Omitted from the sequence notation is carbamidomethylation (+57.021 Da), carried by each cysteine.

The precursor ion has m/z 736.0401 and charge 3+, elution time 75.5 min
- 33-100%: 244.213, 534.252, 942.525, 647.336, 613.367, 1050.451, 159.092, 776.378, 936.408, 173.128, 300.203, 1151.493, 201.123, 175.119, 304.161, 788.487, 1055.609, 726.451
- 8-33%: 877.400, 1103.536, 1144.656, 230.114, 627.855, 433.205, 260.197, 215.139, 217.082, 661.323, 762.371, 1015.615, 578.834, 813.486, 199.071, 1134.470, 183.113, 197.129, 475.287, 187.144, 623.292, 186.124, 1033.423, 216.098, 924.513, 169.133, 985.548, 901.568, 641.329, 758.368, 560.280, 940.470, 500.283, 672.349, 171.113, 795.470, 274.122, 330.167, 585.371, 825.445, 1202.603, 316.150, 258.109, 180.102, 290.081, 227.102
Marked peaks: 171.113: int GI, 175.119: y1, 186.124: b2, 187.144: int LT-CO, 197.129: int LT-H2O, 199.071: int SE-H2O, 215.139: int LT, 216.098: int TN, 217.082: int SE, 290.081: int CE, 304.161: y2, 330.167: int LSE, 433.205: y3, 500.283: b5, 534.252: y4, 578.834: b11 2+, 585.371: a6, 613.367: b6, 647.336: y5, 726.451: b7, 758.368: y6-H2O, 776.378: y6, 795.470: b8-H2O, 813.486: b8, 924.513: b9-H2O, 936.408: y7, 942.525: b9, 1033.423: y8-NH3, 1050.451: y8, 1055.609: b10, 1134.470: y9-NH3, 1151.493: y9
Candidate peptides: {"KGISNILSELTNCEITEER": 0.99}
Modified residues: only the fixed ones
Formula: C91H156N26O35S
Monoisotopic mass: 2205.0947 Da
Error: +1.7 ppm
Backbone bonds with an ion: 15 of 18
Organism: Entamoeba histolytica
Measured neutral mass: 2205.098 Da
Stretches of unproven order: K1-G2, I3-N5
Likely co-fragmented peptide: SLQENLSLLSQLK (2+, m/z 736.92): 201.123: b2, 260.197: y2, 475.287: y4, 788.487: y7, 901.568: y8, 1015.615: y9, 1144.656: y10

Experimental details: The sample originates from Entamoeba histolytica HM-1:IMSS. Conditions of this sample: strain: HM-1:IMSS; material: trophozoites; genotype: empty vector (pEhEx-HA mock); treatment: DSP crosslinking; medium: BIS medium; extract: anti-HA co-immunoprecipitation eluate. The digesting enzyme was trypsin. Spectra from Orbitrap Fusion Lumos.